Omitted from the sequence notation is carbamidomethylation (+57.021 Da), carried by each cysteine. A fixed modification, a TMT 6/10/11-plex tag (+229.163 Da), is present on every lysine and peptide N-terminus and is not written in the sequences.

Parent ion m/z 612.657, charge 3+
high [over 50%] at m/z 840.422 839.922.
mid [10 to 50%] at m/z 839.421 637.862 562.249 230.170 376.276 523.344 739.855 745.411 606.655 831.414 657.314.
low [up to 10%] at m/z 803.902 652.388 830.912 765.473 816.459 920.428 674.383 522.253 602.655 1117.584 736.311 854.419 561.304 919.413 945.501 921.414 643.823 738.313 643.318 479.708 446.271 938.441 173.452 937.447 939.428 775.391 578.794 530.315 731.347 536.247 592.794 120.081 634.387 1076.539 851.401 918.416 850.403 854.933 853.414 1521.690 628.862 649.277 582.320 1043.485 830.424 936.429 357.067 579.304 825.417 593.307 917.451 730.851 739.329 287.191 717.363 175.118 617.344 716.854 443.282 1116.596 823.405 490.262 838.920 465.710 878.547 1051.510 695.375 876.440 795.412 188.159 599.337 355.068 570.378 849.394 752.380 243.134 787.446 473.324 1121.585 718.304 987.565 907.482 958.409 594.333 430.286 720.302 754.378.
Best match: none found
Neutral mass: 1834.949 Da

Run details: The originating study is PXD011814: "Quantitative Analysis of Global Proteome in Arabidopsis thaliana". Source organism: Arabidopsis thaliana. The sample: material: seedling. For digestion, trypsin was used. For these measurements the instrument was Q Exactive and fragmentation was done by HCD.